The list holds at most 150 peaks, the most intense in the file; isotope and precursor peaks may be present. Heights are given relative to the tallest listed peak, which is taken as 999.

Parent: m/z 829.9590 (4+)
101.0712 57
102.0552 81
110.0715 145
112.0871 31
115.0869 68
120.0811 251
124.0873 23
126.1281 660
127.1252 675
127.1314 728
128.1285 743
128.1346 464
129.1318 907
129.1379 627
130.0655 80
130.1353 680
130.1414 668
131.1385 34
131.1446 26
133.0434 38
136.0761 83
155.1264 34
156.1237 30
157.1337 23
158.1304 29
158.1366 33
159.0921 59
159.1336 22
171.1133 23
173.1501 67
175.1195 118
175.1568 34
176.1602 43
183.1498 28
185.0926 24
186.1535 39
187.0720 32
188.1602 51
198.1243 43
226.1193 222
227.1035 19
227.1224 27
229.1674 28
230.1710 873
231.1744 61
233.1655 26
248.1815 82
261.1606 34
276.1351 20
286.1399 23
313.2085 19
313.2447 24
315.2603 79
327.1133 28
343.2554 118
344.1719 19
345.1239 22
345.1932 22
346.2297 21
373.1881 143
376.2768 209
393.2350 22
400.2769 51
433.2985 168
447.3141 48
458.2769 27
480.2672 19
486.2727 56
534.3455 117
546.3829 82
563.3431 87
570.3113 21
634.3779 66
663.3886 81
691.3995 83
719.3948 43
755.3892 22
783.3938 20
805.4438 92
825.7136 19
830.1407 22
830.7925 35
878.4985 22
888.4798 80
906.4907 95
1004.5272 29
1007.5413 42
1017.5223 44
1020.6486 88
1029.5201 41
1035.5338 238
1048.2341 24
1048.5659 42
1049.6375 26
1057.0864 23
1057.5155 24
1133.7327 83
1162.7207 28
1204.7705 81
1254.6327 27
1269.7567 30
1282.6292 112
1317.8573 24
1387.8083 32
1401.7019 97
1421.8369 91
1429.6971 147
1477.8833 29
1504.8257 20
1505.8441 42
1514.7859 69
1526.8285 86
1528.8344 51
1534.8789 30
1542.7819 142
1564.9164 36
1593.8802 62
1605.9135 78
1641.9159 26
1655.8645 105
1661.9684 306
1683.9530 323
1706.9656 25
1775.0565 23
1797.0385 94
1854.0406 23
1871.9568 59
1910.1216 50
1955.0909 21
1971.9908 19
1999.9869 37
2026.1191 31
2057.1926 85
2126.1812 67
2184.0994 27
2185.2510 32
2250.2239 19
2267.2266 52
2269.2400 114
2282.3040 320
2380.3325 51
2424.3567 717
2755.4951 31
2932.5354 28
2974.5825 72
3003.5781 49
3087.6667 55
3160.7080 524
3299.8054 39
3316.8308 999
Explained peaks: -
Proposed peptide: no confident match

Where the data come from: Biological source: Homo sapiens. Experimental condition: strain: iPSC line with NKX2-1 GFP and SFTPC tdTomato reporters; material: iPSC-derived alveolar epithelial type 2 cells; genotype: doxycycline-inducible KRAS G12D in AAVS1; extract: whole proteome; tmt mix: doxycycline vs vehicle. Proteins were cut into peptides with trypsin. MS/MS acquired on Q Exactive HF-X. Charge deconvolution was applied to those fragments whose charge was readable.